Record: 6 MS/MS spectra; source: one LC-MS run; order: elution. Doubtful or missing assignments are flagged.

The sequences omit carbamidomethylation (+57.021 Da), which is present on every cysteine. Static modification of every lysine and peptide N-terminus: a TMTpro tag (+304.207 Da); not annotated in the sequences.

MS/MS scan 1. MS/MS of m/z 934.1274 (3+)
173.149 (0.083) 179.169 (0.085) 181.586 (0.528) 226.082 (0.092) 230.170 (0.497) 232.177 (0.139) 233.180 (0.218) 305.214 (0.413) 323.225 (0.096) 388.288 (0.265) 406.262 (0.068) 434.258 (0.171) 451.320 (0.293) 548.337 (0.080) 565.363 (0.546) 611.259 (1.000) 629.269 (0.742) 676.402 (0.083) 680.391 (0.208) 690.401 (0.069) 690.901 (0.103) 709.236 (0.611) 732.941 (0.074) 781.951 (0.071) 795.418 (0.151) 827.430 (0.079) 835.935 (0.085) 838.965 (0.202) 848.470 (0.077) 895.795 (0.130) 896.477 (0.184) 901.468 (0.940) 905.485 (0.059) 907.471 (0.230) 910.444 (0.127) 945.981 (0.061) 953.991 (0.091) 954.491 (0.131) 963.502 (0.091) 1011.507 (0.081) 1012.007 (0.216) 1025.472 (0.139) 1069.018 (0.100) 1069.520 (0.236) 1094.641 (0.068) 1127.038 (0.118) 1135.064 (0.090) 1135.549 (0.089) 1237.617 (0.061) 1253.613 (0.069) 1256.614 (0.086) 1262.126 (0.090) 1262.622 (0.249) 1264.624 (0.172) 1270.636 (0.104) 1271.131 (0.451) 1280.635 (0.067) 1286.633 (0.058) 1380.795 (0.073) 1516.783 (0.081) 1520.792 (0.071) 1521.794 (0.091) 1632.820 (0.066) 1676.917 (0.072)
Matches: {"ENNKREIS[Phospho]DDDDDNK picked at isotope +1": "secure, 99%"}
Matched intensity: 31%
Marked peaks: 451.320 = y(1) +K, 565.363 = y(2) +N, 680.391 = y(3) +D, 795.418 = y(4) +D, 910.444 = y(5) +D, 1025.472 = y(6) +D, 1069.520 = y(12)++, 434.258 = b(1) +E, 1094.641 = b(4) +NNK, 690.401 = b(6)++ +RE, 548.337 = y(2)-NH3, 1676.917 = b(9)-H3PO4, 838.965 = b(9)-H3PO4++, 896.477 = b(10)-H3PO4++, 953.991 = b(11)-H3PO4++, 1011.507 = b(12)-H3PO4++, 1069.018 = b(13)-H3PO4++, 406.262 = a(1), 305.214 = intact tag, 690.901 = b(6)++ 13C, 954.491 = b(11)-H3PO4++ 13C, 1012.007 = b(12)-H3PO4++ 13C

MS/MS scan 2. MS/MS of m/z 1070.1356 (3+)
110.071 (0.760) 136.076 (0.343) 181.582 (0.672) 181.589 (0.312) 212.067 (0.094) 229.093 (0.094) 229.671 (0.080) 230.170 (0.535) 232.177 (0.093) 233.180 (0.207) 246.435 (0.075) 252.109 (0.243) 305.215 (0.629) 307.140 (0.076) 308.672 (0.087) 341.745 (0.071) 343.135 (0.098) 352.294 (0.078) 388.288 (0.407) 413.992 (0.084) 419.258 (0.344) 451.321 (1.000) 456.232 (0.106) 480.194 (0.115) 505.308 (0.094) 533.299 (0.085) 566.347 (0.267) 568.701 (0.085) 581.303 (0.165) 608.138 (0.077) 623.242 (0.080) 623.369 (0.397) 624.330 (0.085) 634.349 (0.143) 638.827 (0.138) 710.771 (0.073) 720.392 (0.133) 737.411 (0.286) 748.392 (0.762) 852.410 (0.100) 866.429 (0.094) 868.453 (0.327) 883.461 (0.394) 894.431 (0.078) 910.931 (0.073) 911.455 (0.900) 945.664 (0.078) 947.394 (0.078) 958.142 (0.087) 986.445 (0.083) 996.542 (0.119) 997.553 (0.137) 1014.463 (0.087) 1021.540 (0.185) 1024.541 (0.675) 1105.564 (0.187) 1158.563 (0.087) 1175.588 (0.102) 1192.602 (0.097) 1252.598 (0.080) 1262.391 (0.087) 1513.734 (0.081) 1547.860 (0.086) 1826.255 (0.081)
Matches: {"NNTNYIHNNNNNSSS[Phospho]S[Phospho]VMNGDK picked at isotope +2": "outside chance, 20%", "NNTNYIHNNNNNSS[Phospho]SS[Phospho]VMNGDK picked at isotope +2": "outside chance, 20%", "NNTNYIHNNNNNS[Phospho]SSS[Phospho]VMNGDK picked at isotope +2": "outside chance, 15%", "NNTNYIHNNNNNSS[Phospho]S[Phospho]SVMNGDK picked at isotope +2": "outside chance, 15%"}
The doubt is over which residue is modified.
Marked peaks for the first candidate: 451.321 = y(1) +K, 566.347 = y(2) +D, 623.369 = y(3) +G, 737.411 = y(4) +N, 868.453 = y(5) +M, 419.258 = b(1) +N, 533.299 = b(2) +N, 634.349 = b(3) +T, 748.392 = b(4) +N, 911.455 = b(5) +Y, 1024.541 = b(6) +I, 581.303 = b(7)++ +H, 720.392 = y(4)-NH3, 894.431 = b(5)-NH3, 505.308 = a(2), 883.461 = a(5), 996.542 = a(6), 229.093 = int. NN, 252.109 = int. HN, 343.135 = int. NNN, 480.194 = int. HNNN, 110.071 = immonium H, 136.076 = immonium Y, 305.215 = intact tag, 997.553 = a(6) 13C

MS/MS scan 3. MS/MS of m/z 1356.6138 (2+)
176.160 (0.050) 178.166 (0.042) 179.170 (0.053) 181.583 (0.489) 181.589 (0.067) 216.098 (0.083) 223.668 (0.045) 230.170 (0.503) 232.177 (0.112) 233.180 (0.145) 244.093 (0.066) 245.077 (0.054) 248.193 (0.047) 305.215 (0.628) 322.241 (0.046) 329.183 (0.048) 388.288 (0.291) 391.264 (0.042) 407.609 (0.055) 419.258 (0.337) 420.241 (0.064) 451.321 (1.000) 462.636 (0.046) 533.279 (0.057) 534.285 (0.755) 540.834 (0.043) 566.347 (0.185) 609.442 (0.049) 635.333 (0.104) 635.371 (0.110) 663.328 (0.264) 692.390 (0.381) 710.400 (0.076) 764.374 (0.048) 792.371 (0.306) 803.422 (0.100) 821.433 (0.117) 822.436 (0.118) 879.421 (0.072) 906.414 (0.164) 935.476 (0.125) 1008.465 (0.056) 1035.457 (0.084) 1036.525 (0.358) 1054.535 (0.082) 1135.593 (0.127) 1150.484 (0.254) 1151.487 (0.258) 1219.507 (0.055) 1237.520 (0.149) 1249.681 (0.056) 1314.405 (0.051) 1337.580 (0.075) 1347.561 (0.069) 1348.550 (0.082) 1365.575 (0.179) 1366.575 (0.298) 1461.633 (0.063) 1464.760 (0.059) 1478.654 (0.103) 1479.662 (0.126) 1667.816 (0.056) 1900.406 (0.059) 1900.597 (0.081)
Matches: {"NDEENEDSQLVTNEGS[Phospho]DK picked at isotope +1": "secure, 99%"}
Matched intensity: 71%
Marked peaks: 451.321 = y(1) +K, 566.347 = y(2) +D, 419.258 = b(1) +N, 534.285 = b(2) +D, 663.328 = b(3) +E, 792.371 = b(4) +E, 906.414 = b(5) +N, 1035.457 = b(6) +E, 1150.484 = b(7) +D, 1237.520 = b(8) +S, 1365.575 = b(9) +Q, 1478.654 = b(10) +L, 635.371 = y(3)-H3PO4, 692.390 = y(4)-H3PO4, 821.433 = y(5)-H3PO4, 935.476 = y(6)-H3PO4, 1036.525 = y(7)-H3PO4, 1135.593 = y(8)-H3PO4, 1219.507 = b(8)-H2O, 1347.561 = b(9)-H2O, 1348.550 = b(9)-NH3, 1461.633 = b(10)-NH3, 391.264 = a(1), 635.333 = a(3), 764.374 = a(4), 1337.580 = a(9), 216.098 = int. SQ, 244.093 = int. EN, 245.077 = int. DE, 329.183 = int. SQL, 305.215 = intact tag, 822.436 = y(5)-H3PO4 13C, 1151.487 = b(7) 13C, 1366.575 = b(9) 13C, 1479.662 = b(10) 13C

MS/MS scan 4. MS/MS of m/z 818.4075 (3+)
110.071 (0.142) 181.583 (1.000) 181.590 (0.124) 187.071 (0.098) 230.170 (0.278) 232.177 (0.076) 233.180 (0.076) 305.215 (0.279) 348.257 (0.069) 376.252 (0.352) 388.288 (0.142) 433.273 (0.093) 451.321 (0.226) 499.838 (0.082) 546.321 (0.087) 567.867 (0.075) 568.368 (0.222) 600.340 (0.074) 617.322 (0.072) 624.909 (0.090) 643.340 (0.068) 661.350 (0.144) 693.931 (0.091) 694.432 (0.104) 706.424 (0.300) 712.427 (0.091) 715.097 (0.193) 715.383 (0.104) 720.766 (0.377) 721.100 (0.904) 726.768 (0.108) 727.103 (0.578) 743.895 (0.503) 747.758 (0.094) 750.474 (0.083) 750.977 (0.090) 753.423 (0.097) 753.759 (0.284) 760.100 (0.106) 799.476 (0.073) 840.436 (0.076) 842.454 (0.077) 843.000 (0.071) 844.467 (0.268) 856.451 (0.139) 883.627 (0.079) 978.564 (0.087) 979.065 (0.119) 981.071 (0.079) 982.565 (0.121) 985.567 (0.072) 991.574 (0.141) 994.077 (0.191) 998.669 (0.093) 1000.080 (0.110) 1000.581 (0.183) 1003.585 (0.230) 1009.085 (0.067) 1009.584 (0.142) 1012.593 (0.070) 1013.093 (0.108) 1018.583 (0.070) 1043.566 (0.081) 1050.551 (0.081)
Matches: {"ATS[Phospho]DLS[Phospho]S[Phospho]IHNKK": "favoured, 75%"}
Marked peaks: 451.321 = y(1) +K, 883.627 = y(2) +K, 567.867 = y(4)++ +HN, 376.252 = b(1) +A, 546.321 = b(3)-H3PO4, 661.350 = b(4)-H3PO4, 348.257 = a(1), 110.071 = immonium H, 305.215 = intact tag

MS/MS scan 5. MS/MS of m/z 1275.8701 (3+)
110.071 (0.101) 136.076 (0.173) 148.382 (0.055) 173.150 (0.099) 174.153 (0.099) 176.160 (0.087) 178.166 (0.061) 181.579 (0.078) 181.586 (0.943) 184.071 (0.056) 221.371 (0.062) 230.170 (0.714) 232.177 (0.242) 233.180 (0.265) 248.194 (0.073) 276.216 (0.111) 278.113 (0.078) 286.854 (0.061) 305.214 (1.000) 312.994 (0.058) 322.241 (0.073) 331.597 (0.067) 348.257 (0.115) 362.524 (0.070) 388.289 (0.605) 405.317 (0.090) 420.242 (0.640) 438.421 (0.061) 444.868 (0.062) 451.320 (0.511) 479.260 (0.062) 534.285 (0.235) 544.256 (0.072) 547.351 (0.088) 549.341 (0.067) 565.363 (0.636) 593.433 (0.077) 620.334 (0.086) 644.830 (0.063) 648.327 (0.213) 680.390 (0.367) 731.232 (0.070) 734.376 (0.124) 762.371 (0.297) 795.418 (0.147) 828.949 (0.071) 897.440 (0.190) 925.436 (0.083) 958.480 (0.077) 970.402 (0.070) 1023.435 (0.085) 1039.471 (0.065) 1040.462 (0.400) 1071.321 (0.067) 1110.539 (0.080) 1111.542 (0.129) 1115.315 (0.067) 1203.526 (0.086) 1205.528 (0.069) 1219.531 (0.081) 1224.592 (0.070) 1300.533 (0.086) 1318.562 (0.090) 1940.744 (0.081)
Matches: {"DNNNYDYNENS[Phospho]YDKNS[Phospho]M[Oxidation]YDDNK picked at isotope +2": "outside chance, 35%", "DNNNYDYNENSY[Phospho]DKNS[Phospho]M[Oxidation]YDDNK picked at isotope +2": "outside chance, 35%", "DNNNYDYNENS[Phospho]Y[Phospho]DKNSM[Oxidation]YDDNK picked at isotope +2": "outside chance, 10%", "DNNNYDYN[Deamidated]ENS[Phospho]YDKNS[Phospho]M[Oxidation]YDDNK picked at isotope +1": "outside chance, 5%"}
Marked peaks for the first candidate: 451.320 = y(1) +K, 565.363 = y(2) +N, 680.390 = y(3) +D, 795.418 = y(4) +D, 958.480 = y(5) +Y, 420.242 = b(1) +D, 534.285 = b(2) +N, 648.327 = b(3) +N, 762.371 = b(4) +N, 925.436 = b(5) +Y, 1040.462 = b(6) +D, 1203.526 = b(7) +Y, 1219.531 = b(14)++, 547.351 = y(2)-H2O, 544.256 = y(6)-H2O++, 1023.435 = b(6)-NH3, 1300.533 = b(8)-NH3, 620.334 = a(3), 734.376 = a(4), 897.440 = a(5), 136.076 = immonium Y, 305.214 = intact tag

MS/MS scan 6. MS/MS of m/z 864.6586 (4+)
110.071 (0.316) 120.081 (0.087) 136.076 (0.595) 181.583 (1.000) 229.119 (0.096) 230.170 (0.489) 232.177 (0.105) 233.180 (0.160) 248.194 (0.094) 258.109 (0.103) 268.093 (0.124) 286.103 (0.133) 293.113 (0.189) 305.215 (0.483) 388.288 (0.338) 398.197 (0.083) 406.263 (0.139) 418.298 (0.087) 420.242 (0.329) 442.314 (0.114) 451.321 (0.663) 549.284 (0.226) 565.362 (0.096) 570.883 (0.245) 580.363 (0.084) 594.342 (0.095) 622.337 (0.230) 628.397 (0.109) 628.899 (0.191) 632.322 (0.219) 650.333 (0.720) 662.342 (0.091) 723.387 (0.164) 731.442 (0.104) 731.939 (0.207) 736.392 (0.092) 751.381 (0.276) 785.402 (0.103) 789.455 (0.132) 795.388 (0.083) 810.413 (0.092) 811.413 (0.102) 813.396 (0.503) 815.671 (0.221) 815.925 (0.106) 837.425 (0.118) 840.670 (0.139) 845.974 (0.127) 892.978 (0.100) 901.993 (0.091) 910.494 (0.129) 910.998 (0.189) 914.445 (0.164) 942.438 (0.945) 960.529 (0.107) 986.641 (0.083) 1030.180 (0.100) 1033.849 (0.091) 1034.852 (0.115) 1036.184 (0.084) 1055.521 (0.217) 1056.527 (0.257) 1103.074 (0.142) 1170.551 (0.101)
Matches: {"DETYEIDS[Phospho]TVENDS[Phospho]HDGSLKK picked at isotope +1": "favoured, 65%", "DETYEIDST[Phospho]VENDS[Phospho]HDGSLKK picked at isotope +1": "outside chance, 35%"}
The doubt is over which residue is modified.
Marked peaks for the first candidate: 451.321 = y(1) +K, 442.314 = y(2)++ +K, 570.883 = y(5)++ +GSL, 628.397 = y(6)++ +D, 420.242 = b(1) +D, 549.284 = b(2) +E, 650.333 = b(3) +T, 813.396 = b(4) +Y, 942.438 = b(5) +E, 1055.521 = b(6) +I, 1170.551 = b(7) +D, 731.442 = y(8)-H3PO4++, 845.974 = y(10)-H3PO4++, 910.494 = y(11)-H3PO4++, 632.322 = b(3)-H2O, 795.388 = b(4)-H2O, 622.337 = a(3), 785.402 = a(4), 914.445 = a(5), 229.119 = int. ID, 293.113 = int. YE, 110.071 = immonium H, 136.076 = immonium Y, 305.215 = intact tag, 628.899 = y(6)++ 13C, 731.939 = y(8)-H3PO4++ 13C, 910.998 = y(11)-H3PO4++ 13C, 1056.527 = b(6) 13C

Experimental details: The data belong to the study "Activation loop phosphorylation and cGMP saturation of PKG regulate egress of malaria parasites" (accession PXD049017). The specimen is from Plasmodium falciparum 3D7. The study examines how stimulation loop phosphorylation (T695) and cGMP binding regulate the Plasmodium falciparum cGMP-dependent protein kinase PKG during egress. Schizonts from a PKG-GFP control line and rapamycin-treated T695A and T695E mutant lines were synchronised with compound 2, released for 15 minutes, and profiled by TMTpro 18-plex phosphoproteomics. All conditions are mixed in each run. Saponin-lysed schizonts, urea extraction, LysC/trypsin digestion, TMTpro 18-plex labelling, SMOAC (TiO2 and Fe-NTA) phosphopeptide enrichment, high-pH reversed-phase fractionation; nanoLC on 50 cm EASY-Spray column, Orbitrap DDA with HCD MS2 and SPS MS3. Recorded for this sample: strain: 3D7; material: schizonts; treatment: compound 2 for 2 h then washout for 15 min; extract: phosphopeptides (SMOAC TiO2 and Fe-NTA), high pH reversed-phase fraction; tmt mix: PKG-GFP control, pkg T695A and pkg T695E lines (rapamycin treated), 3 biological x 2 technical replicates; fraction: 4. The digestion used trypsin. Which instrument and fragmentation? Orbitrap Eclipse and HCD.